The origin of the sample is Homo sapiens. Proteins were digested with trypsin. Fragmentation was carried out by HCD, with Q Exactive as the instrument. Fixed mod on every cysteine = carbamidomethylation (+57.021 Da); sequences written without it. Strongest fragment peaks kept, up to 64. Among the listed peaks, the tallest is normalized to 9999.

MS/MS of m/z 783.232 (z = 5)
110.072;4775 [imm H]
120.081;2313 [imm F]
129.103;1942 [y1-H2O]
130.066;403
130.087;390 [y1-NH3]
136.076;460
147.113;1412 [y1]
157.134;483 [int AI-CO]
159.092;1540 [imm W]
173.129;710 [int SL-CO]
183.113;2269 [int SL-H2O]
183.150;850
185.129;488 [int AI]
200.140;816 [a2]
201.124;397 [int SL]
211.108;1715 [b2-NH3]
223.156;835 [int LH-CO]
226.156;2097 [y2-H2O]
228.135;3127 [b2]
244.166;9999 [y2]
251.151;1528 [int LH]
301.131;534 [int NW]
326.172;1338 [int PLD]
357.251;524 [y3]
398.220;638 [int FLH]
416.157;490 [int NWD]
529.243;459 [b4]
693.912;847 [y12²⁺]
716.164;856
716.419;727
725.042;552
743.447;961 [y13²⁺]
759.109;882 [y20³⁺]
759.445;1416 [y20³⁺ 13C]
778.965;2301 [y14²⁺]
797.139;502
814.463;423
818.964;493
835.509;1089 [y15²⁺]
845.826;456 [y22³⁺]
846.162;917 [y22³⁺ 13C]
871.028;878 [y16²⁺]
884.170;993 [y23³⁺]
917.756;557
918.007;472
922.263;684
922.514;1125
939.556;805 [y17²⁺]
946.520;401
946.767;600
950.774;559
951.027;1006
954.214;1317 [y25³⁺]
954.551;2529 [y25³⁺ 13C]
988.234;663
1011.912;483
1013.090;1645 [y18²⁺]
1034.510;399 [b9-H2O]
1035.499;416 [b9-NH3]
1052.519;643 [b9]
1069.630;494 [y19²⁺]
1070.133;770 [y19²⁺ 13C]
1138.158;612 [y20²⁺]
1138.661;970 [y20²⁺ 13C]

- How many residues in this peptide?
  It contains 34 residues.

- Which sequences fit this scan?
  - LNWDLHTATPLDFLHIFHAIAVSTRPQLLFSLPK - 0.99

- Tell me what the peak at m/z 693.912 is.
  The ion y12²⁺ gives the peak at m/z 693.912; it corresponds to the last 12 residues (STRPQLLFSLPK), charge 2+.

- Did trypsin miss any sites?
  No.

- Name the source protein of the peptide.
  Cyclin-I (CCNI, Q14094), residues 138 to 171.

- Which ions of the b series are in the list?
  b2, b4 and b9.